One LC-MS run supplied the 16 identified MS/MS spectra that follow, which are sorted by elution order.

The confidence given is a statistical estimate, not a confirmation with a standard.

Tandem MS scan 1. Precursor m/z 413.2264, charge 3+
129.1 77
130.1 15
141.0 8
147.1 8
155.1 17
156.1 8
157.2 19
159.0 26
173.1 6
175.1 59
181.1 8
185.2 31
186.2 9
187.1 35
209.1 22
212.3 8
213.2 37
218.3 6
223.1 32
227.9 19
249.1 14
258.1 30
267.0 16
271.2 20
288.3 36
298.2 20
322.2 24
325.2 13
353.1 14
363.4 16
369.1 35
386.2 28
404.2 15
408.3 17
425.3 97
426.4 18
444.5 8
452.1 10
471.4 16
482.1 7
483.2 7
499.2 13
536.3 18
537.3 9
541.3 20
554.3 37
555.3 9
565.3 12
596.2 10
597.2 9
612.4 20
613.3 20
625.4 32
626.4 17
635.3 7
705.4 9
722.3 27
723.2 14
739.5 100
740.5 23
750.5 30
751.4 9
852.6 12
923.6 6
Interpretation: KADAINAEHIR
Probability correct: 0.99
Precursor error: -0.1 ppm; Bonds covered: 8 of 10; Observed mass: 1236.657 Da; Stretches of unproven order: K1-D3
Peak labels:
175.1,y1
213.2,y3^2
271.2,y2-NH3
288.3,y2
298.2,b3-NH3 or b6-H2O^2
386.2,b4
408.3,y3-NH3
425.3,y3
426.4,y3 M+1
499.2,b5
536.3,y4-H2O
554.3,y4
613.3,b6
625.4,y5
626.4,y5 M+1
739.5,y6
740.5,y6 M+1
852.6,y7
923.6,y8

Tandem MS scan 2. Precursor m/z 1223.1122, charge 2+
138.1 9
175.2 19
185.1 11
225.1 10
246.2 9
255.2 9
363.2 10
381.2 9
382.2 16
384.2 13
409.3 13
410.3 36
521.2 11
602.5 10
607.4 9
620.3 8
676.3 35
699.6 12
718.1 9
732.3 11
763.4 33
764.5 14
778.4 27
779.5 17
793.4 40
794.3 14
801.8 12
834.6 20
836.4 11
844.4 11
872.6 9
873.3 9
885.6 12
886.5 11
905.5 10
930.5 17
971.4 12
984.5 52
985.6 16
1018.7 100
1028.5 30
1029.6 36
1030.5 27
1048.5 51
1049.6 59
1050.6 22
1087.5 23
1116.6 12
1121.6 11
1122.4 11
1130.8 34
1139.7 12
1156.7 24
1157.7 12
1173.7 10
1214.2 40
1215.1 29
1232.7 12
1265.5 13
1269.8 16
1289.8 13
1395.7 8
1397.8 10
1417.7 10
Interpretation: GKSHPGGGDHVFIQGHASPGIYAR
Probability correct: 0.99
Precursor error: +0.0 ppm; Bonds covered: 16 of 23; Observed mass: 2444.210 Da; Stretches of unproven order: G1-K2, P5-D9, P19-I21
Peak labels:
175.2,y1
246.2,y2
255.2,b3-H2O
382.2,a4
409.3,y3
410.3,b4
676.3,y6
763.4,y7
764.5,y7 M+1
793.4,b9
794.3,b9 M+1
834.6,y8
930.5,b10
971.4,y9
1018.7,y20^2
1028.5,y10
1029.6,b11
1030.5,b11 M+1
1087.5,y21^2
1130.8,y22^2
1139.7,y11-NH3
1156.7,y11
1157.7,y11 M+1
1214.2,p-H2O^2
1269.8,y12
1289.8,b13
1417.7,b14

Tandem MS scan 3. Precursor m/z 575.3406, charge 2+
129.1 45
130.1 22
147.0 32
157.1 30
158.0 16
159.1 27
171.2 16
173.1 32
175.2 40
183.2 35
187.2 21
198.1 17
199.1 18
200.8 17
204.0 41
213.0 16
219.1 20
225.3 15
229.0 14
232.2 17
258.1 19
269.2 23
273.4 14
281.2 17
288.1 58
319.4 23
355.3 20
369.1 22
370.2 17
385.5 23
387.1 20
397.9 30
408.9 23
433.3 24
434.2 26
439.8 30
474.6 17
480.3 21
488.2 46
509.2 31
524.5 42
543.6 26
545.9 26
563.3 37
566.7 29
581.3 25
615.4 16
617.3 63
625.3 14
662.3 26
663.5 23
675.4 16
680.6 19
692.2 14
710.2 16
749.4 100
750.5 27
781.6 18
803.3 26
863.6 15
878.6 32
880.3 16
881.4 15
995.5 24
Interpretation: VTAPTVVIHGR
Probability correct: 0.99
Precursor error: +0.0 ppm; Bonds covered: 5 of 10; Observed mass: 1148.667 Da; Stretches of unproven order: V1-A3, P4-T5, V7-H9
Peak labels:
157.1,y1-H2O
173.1,a2
175.2,y1
183.2,b2-H2O
232.2,y2
369.1,y3 or b4
439.8,y8^2
488.2,b10^2
566.7,p-H2O^2
581.3,y5
680.6,y6
781.6,y7 or b8
878.6,y8

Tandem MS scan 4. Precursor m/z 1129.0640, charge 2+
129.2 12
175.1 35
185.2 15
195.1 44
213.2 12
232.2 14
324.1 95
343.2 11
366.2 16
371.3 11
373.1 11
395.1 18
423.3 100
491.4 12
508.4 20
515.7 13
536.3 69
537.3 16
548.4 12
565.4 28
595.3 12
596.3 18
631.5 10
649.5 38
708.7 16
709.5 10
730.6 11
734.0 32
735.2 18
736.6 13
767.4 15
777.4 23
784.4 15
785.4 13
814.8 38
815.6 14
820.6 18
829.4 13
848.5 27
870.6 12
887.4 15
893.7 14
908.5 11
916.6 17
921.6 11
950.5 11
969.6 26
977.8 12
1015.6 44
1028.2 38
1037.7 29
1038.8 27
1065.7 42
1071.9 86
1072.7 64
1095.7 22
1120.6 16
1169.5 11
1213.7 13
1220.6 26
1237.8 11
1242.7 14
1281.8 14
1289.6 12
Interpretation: GHEVIIQAGAGEGSAISDRDFK
Probability correct: 0.99
Precursor error: -0.0 ppm; Bonds covered: 11 of 21; Observed mass: 2256.113 Da; Stretches of unproven order: G1-H2, G9-A10, G11-E12, G13-I16, S17-D18, R19-K22
Peak labels:
129.2,y1-H2O
195.1,b2
324.1,b3
423.3,b4
508.4,a5 or b11-H2O^2
536.3,b5
537.3,b5 M+1
565.4,y4
631.5,b6-H2O
649.5,b6
767.4,y6
777.4,b7
820.6,a8
848.5,b8
1015.6,b11-H2O
1095.7,y10
1281.8,y12
1289.6,b14-NH3

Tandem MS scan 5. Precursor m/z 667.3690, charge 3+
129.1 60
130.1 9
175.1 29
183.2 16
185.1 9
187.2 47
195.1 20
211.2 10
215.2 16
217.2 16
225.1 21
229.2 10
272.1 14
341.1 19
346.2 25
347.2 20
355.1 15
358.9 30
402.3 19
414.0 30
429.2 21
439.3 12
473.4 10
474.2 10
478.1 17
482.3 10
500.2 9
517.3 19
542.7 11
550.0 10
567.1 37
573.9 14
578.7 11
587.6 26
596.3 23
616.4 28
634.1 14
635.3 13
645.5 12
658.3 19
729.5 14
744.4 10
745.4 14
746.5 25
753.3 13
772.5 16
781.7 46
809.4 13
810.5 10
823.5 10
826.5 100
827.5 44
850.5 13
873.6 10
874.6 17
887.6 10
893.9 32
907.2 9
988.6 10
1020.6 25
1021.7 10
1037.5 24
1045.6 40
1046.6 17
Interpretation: TLSHGIEELGHPLVDKVR
Probability correct: 0.99
Precursor error: +0.0 ppm; Bonds covered: 11 of 17; Observed mass: 1999.085 Da; Stretches of unproven order: T1-L2, S3-H4, I6-L9, K16-V17
Peak labels:
175.1,y1
187.2,a2
215.2,b2
402.3,y3
414.0,y7^2
439.3,b4
517.3,y4
567.1,y15^3 or y10^2
616.4,y5
729.5,y6
753.3,y13^2
781.7,y14^2
826.5,y7
827.5,y7 M+1
893.9,y16^2
1020.6,y9
1021.7,y9 M+1
1037.5,b10

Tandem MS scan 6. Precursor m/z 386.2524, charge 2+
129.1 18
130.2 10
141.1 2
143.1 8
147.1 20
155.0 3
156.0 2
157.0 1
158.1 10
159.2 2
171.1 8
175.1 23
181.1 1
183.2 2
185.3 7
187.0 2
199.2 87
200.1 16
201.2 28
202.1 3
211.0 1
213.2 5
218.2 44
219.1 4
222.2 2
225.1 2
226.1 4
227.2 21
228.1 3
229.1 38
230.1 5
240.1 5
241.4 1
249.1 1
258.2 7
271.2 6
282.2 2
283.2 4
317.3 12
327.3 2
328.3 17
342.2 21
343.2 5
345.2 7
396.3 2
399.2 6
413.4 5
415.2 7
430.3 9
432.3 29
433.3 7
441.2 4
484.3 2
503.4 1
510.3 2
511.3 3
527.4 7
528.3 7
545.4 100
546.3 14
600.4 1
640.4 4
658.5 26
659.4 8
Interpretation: LLDLVAK
Probability correct: 0.99
Precursor error: +0.1 ppm; Bonds covered: 6 of 6; Observed mass: 770.490 Da; Stretches of unproven order: none
Peak labels:
129.1,y1-H2O
147.1,y1
199.2,a2
201.2,y2-NH3
218.2,y2
227.2,b2
317.3,y3
342.2,b3
413.4,y4-NH3
430.3,y4
527.4,y5-H2O
545.4,y5
546.3,y5 M+1
640.4,y6-H2O
658.5,y6
659.4,y6 M+1

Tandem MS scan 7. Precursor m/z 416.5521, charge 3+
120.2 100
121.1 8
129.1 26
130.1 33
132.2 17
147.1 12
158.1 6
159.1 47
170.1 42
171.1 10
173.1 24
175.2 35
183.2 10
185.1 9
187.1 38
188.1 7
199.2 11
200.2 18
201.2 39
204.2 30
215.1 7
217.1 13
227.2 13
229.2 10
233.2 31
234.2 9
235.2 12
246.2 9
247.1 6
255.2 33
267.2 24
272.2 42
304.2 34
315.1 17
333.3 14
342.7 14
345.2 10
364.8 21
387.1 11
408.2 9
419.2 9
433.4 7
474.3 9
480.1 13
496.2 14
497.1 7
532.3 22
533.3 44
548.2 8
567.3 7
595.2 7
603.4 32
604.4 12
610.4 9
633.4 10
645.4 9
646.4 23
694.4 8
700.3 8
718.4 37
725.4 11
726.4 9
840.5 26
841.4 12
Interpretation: IFFDDAGHVVK
Probability correct: 0.98
Precursor error: -0.1 ppm; Bonds covered: 6 of 10; Observed mass: 1246.634 Da; Stretches of unproven order: I1-F3, A6-H8
Peak labels:
120.2,immonium F
129.1,y1-H2O
147.1,y1
229.2,y2-NH3
233.2,a2
246.2,y2
345.2,y3
408.2,b3
610.4,y6
725.4,y7
840.5,y8
841.4,y8 M+1

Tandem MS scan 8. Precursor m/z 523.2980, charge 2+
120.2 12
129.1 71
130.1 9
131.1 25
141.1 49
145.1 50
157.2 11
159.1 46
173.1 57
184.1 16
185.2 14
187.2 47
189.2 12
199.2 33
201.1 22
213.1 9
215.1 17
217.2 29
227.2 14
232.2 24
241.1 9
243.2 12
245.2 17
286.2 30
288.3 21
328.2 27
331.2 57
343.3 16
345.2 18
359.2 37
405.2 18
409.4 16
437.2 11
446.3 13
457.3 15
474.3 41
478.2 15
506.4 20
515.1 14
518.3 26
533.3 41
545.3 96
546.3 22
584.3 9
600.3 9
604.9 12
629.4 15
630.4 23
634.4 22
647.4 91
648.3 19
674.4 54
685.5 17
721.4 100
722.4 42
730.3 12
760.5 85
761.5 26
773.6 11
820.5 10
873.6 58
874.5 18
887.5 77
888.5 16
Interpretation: TALLELTER
Probability correct: 0.99
Precursor error: -0.1 ppm; Bonds covered: 5 of 8; Observed mass: 1044.581 Da; Stretches of unproven order: T1-A2, T7-R9
Peak labels:
145.1,a2
157.2,y1-H2O
173.1,b2
286.2,b3
405.2,y3
518.3,y4
629.4,y5-H2O
647.4,y5
648.3,y5 M+1
760.5,y6
761.5,y6 M+1
873.6,y7
874.5,y7 M+1

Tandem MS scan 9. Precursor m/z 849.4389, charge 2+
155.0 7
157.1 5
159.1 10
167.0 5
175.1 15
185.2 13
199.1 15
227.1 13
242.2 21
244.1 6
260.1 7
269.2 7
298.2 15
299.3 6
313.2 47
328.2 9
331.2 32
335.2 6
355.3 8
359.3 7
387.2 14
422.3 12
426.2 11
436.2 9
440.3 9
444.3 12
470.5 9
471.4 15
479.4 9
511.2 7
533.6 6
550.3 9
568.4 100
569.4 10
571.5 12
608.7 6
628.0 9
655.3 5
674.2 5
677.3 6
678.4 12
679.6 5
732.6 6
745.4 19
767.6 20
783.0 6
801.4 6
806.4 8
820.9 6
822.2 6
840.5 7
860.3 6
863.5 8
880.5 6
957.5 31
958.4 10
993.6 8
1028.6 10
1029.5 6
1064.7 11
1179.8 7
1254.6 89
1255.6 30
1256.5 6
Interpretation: SATALPEAPDATDVIAR
Probability correct: 0.99
Precursor error: +0.0 ppm; Bonds covered: 9 of 16; Observed mass: 1696.863 Da; Stretches of unproven order: S1-A2, P6-E7, P9-D10, A11-V14, I15-A16
Peak labels:
157.1,y1-H2O
159.1,b2
175.1,y1
242.2,b3-H2O
260.1,b3
313.2,b4-H2O
331.2,b4
359.3,y3
426.2,b5-H2O
440.3,y4-H2O
444.3,b5
470.5,y9-H2O^2
479.4,y9^2
628.0,y12^2
745.4,y7
840.5,p-H2O^2
957.5,y9
958.4,y9 M+1
1028.6,y10
1029.5,y10 M+1
1254.6,y12
1255.6,y12 M+1

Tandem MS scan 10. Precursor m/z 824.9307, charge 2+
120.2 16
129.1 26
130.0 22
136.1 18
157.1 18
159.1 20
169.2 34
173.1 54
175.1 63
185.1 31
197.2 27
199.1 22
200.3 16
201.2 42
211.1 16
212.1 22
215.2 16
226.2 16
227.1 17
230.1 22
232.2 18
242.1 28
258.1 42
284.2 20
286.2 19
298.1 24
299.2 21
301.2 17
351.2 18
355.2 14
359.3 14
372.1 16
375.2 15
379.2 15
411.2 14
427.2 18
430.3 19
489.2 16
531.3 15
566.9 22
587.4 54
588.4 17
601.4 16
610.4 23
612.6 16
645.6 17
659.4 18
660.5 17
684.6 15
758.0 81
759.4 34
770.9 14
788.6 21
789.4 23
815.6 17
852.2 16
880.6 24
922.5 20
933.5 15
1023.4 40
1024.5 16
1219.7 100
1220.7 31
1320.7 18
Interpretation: SIGATPVTYGDGLLER
Probability correct: 0.99
Precursor error: +0.0 ppm; Bonds covered: 9 of 15; Observed mass: 1647.847 Da; Stretches of unproven order: S1-I2, P6-V7, G10-D11, G12-E15
Peak labels:
136.1,immonium Y
157.1,y1-H2O
173.1,a2
175.1,y1
201.2,b2
230.1,a3
258.1,b3
286.2,y2-H2O
301.2,a4
430.3,b5
587.4,y5
588.4,y5 M+1
610.4,y11^2
759.4,y7
922.5,y8
1023.4,y9
1024.5,y9 M+1
1219.7,y11
1220.7,y11 M+1
1320.7,y12

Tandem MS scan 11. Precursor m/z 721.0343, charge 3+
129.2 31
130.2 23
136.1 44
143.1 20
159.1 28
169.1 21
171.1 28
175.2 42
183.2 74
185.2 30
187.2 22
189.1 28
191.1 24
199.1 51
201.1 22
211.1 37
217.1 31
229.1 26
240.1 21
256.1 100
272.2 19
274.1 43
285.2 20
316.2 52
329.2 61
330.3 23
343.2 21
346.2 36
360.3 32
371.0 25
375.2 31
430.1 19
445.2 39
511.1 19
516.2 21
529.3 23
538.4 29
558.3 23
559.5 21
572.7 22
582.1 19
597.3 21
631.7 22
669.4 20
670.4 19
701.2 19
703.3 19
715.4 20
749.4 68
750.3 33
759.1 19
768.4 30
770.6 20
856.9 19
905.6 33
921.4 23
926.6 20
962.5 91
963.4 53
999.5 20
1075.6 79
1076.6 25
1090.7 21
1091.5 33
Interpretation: DTGLAAISEEVIGGVPAHDGPR
Probability correct: 0.90
Precursor error: -0.0 ppm; Bonds covered: 10 of 21; Observed mass: 2160.081 Da; Stretches of unproven order: D1-T2, L4-A6, I7-V11, G14-V15, P16-D19
Peak labels:
175.2,y1
189.1,a2
199.1,b2-H2O
217.1,b2
272.2,y2
274.1,b3
329.2,y3
375.2,y7^2
529.3,b6
538.4,y11^2
715.4,p-H2O^3
749.4,y7
750.3,y7 M+1
905.6,y9
962.5,y10
963.4,y10 M+1
1075.6,y11
1076.6,y11 M+1

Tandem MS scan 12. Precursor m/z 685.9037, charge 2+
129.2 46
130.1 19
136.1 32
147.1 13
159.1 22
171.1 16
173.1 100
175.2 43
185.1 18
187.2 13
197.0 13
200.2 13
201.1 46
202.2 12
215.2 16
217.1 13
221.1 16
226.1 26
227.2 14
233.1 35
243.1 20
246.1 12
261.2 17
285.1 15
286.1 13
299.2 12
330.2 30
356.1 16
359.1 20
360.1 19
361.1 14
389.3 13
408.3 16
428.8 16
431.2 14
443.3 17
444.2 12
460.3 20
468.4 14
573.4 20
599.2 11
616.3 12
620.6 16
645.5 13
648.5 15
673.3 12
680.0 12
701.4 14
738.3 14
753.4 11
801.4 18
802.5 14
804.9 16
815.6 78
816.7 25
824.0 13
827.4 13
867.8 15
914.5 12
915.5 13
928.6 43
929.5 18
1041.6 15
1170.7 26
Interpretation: SIELINQLATLR
Probability correct: 0.99
Precursor error: -0.0 ppm; Bonds covered: 9 of 11; Observed mass: 1369.793 Da; Stretches of unproven order: S1-I2, T10-L11
Peak labels:
173.1,a2
175.2,y1
201.1,b2
330.2,b3
389.3,y3
408.3,y7^2
443.3,b4
460.3,y4
573.4,y5
701.4,y6
815.6,y7
816.7,y7 M+1
928.6,y8
929.5,y8 M+1
1041.6,y9
1170.7,y10

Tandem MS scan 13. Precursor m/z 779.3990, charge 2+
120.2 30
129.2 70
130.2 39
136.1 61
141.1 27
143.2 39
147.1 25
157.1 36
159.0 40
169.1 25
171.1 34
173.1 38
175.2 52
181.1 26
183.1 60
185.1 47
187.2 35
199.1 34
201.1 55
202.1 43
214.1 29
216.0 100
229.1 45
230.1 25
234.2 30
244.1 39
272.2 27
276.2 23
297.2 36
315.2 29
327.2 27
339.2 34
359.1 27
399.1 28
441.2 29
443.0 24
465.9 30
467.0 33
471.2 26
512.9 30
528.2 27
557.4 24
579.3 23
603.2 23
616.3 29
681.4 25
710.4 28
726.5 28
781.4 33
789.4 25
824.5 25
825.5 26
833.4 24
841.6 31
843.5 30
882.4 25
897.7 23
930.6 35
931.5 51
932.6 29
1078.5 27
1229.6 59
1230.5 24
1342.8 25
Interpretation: SQISTSLDFFLSGR
Probability correct: 0.90
Precursor error: -0.0 ppm; Bonds covered: 6 of 13; Observed mass: 1556.783 Da; Stretches of unproven order: S1-Q2, S4-L7, F10-G13
Peak labels:
120.2,immonium F
157.1,y1-H2O
175.2,y1
199.1,b2-NH3
214.1,y2-H2O
216.0,b2
399.1,b4-NH3
579.3,y5
726.5,y6
824.5,y7-NH3
841.6,y7
1229.6,y11
1230.5,y11 M+1
1342.8,y12

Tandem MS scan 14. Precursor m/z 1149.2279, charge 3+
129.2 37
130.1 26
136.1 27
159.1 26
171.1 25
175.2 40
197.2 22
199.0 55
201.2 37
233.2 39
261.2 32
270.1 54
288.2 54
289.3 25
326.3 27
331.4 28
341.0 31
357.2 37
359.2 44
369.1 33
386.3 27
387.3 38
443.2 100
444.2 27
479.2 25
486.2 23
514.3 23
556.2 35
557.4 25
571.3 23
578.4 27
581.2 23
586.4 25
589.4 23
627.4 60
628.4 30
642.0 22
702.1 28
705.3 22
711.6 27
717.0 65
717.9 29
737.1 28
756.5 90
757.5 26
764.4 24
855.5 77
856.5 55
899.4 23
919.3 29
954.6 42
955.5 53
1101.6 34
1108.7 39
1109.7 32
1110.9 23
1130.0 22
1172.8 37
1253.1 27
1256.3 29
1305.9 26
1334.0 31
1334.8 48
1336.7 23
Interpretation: ESAVTDLGVAVRDWVDGENPYAM(ox)VVEALGGPGR
Probability correct: 0.90
Precursor error: -0.0 ppm; Bonds covered: 12 of 32; Observed mass: 3444.662 Da; Stretches of unproven order: E1-A3, T5-N19, P20-A22, G30-G32
Peak labels:
136.1,immonium Y
159.1,immonium W
175.2,y1
288.2,b3
386.3,y4
387.3,b4
443.2,y5
444.2,y5 M+1
556.2,y6
627.4,y7
628.4,y7 M+1
717.0,y14^2
756.5,y8
757.5,y8 M+1
855.5,y9
856.5,y9 M+1
954.6,y10
1101.6,y11
1172.8,y12 or b22^2

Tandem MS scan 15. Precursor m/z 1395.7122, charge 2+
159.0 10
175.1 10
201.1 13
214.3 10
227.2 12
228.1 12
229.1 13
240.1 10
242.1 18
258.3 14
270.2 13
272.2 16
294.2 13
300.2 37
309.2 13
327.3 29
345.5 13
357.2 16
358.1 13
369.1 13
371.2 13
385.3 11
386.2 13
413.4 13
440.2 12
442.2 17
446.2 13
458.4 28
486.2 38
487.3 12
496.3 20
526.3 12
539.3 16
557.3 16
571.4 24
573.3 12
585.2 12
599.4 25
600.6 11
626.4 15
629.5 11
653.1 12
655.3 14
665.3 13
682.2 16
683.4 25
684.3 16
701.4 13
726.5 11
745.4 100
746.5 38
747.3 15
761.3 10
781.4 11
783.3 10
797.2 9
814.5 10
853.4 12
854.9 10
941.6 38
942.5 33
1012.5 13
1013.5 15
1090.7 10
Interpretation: SGLSLDQIGAFEVNEAFAPVPMAWLK
Probability correct: 0.90
Precursor error: +0.0 ppm; Bonds covered: 9 of 25; Observed mass: 2789.410 Da; Stretches of unproven order: S1-L3, S4-L5, G9-F17, P19-V20, P21-A23, W24-K26
Peak labels:
159.0,immonium W
240.1,b3-H2O
258.3,b3
327.3,b4-H2O
440.2,b5-H2O
446.2,y3
458.4,b5
573.3,b6
683.4,b7-H2O
701.4,b7
745.4,y6
746.5,y6 M+1
814.5,b8
941.6,y8
1012.5,y9

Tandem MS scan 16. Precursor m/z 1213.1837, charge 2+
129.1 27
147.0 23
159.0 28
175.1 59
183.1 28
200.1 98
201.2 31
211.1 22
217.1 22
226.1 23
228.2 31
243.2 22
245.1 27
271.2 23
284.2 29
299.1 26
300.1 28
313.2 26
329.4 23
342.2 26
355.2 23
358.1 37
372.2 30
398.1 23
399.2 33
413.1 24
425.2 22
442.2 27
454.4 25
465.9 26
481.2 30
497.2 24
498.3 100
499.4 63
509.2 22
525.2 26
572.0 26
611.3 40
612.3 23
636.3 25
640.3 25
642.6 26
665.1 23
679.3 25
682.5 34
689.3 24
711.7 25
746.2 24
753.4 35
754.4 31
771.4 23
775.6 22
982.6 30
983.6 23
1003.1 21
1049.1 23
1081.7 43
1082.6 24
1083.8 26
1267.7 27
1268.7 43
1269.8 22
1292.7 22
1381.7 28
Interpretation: AQIETNLFGALWVTQAALPILR
Probability correct: 0.99
Precursor error: -0.0 ppm; Bonds covered: 11 of 21; Observed mass: 2424.353 Da; Stretches of unproven order: A1-Q2, T5-L11, T14-Q15, P19-L21
Peak labels:
159.0,immonium W
175.1,y1
183.1,b2-NH3
200.1,b2
271.2,y2-NH3
313.2,b3
425.2,b4-NH3
442.2,b4
481.2,y4-NH3
498.3,y4
525.2,b5-H2O
611.3,y5
640.3,b6-NH3
682.5,y6
753.4,y7
982.6,y9
983.6,y9 M+1
1081.7,y10
1082.6,y10 M+1
1267.7,y11

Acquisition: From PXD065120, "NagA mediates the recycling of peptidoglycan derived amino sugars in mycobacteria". This sample is of Mycolicibacterium smegmatis origin. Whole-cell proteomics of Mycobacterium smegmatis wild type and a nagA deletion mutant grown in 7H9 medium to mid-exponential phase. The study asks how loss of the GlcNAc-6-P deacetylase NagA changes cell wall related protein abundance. The sample: material: whole cells; medium: Middlebrook 7H9; time: mid-exponential phase (OD600 0.8); genotype: wild type. Protease used: trypsin. Instrument for these spectra: Orbitrap Fusion. Fragment masses are of low resolution, good to about 0.5 m/z.